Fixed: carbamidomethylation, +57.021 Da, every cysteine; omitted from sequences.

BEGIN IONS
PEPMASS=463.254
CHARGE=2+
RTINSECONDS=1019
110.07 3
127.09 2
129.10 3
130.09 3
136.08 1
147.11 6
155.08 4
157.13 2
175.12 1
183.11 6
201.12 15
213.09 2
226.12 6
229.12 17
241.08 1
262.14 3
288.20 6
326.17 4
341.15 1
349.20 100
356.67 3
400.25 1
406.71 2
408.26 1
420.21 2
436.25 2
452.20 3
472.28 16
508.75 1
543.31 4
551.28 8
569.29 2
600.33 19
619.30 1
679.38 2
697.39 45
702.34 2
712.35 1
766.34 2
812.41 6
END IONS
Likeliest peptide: IDPGAPLDK
How sure: 99%
Monoisotopic mass: 924.4916 Da
Explained intensity: 87%
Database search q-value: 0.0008
Observed mass: 924.493 Da
Peak identities: 127.09 (internal PG-CO), 129.10 (y1-H2O), 130.09 (y1-NH3), 147.11 (y1), 155.08 (internal PG), 201.12 (a2), 213.09 (internal DP), 226.12 (internal PGA), 229.12 (b2), 262.14 (y2), 326.17 (b3), 341.15 (internal DPGA), 349.20 (y7(2+)), 406.71 (y8(2+)), 436.25 (internal PGAPL), 472.28 (y4), 543.31 (y5), 551.28 (b6), 600.33 (y6), 679.38 (y7-H2O), 697.39 (y7), 812.41 (y8)

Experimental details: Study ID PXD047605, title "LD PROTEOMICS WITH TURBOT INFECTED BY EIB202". The sample was taken from Scophthalmus maximus. Protease: trypsin. MS/MS on Q Exactive HF, fragmentation by HCD.